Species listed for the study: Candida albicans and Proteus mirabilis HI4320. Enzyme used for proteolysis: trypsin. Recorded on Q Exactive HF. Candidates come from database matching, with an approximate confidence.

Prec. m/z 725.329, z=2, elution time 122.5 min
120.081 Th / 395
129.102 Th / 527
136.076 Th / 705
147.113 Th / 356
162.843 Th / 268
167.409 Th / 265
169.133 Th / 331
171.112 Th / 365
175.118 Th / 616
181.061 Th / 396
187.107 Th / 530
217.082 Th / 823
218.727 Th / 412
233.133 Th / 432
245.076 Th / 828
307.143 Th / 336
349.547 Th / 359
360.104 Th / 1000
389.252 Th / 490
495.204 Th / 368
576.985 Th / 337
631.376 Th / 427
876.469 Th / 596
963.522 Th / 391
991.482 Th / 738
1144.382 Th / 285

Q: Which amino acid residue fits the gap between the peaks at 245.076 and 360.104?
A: The interval measures 115.028 and matches aspartate (D), residue mass 115.027.

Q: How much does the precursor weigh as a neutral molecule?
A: Take the m/z, subtract 1.00728, multiply what remains by 2, and you get 1448.643 Da.

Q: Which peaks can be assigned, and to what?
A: {"b3": 360.10, "b2": 245.08, "a2": 217.08, "y8": 991.48, "y1": 175.12, "y7": 876.47, "y3": 389.25, "y5": 631.38}

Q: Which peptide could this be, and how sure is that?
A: DEDVDNMLETLR
P(correct): 0.99

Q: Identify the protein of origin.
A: Trigger factor (tig, B4EU52, Proteus mirabilis), residues 134 to 145.